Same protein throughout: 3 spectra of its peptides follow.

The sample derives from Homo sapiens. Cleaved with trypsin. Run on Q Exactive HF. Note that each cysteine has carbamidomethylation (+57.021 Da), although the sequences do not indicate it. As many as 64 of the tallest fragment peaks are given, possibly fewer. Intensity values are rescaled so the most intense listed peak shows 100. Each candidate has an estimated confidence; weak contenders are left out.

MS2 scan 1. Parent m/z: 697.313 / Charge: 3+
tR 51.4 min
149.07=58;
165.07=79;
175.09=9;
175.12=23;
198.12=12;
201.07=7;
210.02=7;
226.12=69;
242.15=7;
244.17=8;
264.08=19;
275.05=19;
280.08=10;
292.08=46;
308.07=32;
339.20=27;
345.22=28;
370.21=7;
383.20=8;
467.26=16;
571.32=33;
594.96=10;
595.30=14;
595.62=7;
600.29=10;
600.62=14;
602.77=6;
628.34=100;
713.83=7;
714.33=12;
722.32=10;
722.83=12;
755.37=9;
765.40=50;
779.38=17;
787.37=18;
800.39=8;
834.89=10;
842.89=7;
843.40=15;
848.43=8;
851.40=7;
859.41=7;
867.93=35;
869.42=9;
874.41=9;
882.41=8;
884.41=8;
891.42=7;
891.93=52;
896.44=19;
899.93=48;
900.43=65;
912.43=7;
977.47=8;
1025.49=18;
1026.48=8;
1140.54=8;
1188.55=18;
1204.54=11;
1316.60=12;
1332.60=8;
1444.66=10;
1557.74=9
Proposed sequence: M(ox)CPQLQQYEMHGPEGLR
ID confidence: very high
Identified fragments: 175.12 y1, 280.08 a2, 308.07 b2, 339.20 internal-PQL, 345.22 y3, 370.21 internal-QLQ, 383.20 y7++, 467.26 internal-PQLQ, 571.32 y5, 594.96 y15+++, 628.34 y6, 713.83 y12-H2O++, 722.83 y12++, 765.40 y7, 779.38 y13++, 834.89 y14-NH3++, 891.93 y15++, 896.44 y8, 1025.49 y9, 1188.55 y10, 1316.60 y11, 1444.66 y12, 1557.74 y13

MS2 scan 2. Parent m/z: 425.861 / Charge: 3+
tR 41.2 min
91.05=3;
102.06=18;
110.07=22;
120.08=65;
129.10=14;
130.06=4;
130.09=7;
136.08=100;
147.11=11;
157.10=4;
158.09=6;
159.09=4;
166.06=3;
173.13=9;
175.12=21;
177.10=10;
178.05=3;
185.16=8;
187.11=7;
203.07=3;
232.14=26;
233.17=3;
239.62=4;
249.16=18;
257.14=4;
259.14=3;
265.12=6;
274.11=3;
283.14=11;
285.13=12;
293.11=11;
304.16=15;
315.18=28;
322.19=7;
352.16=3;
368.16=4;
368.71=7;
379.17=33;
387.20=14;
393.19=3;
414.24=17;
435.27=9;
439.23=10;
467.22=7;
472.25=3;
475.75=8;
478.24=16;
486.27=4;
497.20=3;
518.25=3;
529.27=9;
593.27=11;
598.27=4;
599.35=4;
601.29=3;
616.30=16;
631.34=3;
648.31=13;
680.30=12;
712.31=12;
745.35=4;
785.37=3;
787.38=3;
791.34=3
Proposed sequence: VGFYESDVM(ox)GR
ID confidence: very high
Identified fragments: 102.06 immonium E, 120.08 immonium F, 129.10 a2, 136.08 immonium Y, 157.10 b2, 158.09 y1-NH3, 175.12 y1, 203.07 internal-SD, 232.14 y2, 239.62 y4++, 265.12 internal-YE-CO, 293.11 internal-YE, 304.16 b3, 315.18 y3-CH4SO, 368.16 internal-GFY, 379.17 y3, 414.24 y4-CH4SO, 478.24 y4, 497.20 internal-GFYE, 529.27 y5-CH4SO, 593.27 y5, 616.30 y6-CH4SO, 680.30 y6, 745.35 y7-CH4SO, 791.34 y7-H2O

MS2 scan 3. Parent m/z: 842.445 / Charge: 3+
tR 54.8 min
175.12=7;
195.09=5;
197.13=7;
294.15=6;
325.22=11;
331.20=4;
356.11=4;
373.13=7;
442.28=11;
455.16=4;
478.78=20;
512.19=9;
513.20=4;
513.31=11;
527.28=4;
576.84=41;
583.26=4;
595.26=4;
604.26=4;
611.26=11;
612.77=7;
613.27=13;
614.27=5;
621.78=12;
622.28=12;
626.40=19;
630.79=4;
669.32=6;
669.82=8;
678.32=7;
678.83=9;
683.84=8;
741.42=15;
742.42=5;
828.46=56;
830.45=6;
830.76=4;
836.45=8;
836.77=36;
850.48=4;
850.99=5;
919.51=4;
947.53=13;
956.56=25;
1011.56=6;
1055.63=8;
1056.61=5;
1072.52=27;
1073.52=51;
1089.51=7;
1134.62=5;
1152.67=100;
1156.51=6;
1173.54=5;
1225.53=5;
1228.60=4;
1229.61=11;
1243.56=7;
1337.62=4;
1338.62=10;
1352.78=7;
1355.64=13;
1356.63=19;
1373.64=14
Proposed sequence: QEDMKGHFSISIPVKSDIAPVAR
ID confidence: very high
Identified fragments: 175.12 y1, 195.09 internal-GH, 197.13 internal-PV, 325.22 internal-PVK, 356.11 b3-NH3, 373.13 b3, 442.28 y4, 478.78 y9++, 513.31 y5, 527.28 internal-PVKSD, 576.84 y11++, 614.27 b5-H2O, 621.78 b11-H2O++, 622.28 b11-H2O++ 13C, 626.40 y6, 630.79 b11++, 678.32 b12-H2O++, 678.83 b12-H2O++ 13C, 741.42 y7, 828.46 y8, 836.45 parent-H2O+++, 836.77 parent-NH3+++, 850.48 y16++, 850.99 y16++ 13C, 947.53 y18++, 956.56 y9, 1134.62 y21++, 1152.67 y11, 1156.51 b10-NH3, 1173.54 b10, 1352.78 y13, 1355.64 b12-H2O, 1356.63 b12-NH3, 1373.64 b12

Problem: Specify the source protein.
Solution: Alpha-2-macroglobulin (A2M, P01023).

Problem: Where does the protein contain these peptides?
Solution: QEDMKGHFSISIPVKSDIAPVAR (517-539), MCPQLQQYEMHGPEGLR (688-704), VGFYESDVMGR (705-715).

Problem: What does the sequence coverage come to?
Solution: Sequence coverage is 3% (51 of 1474 residues).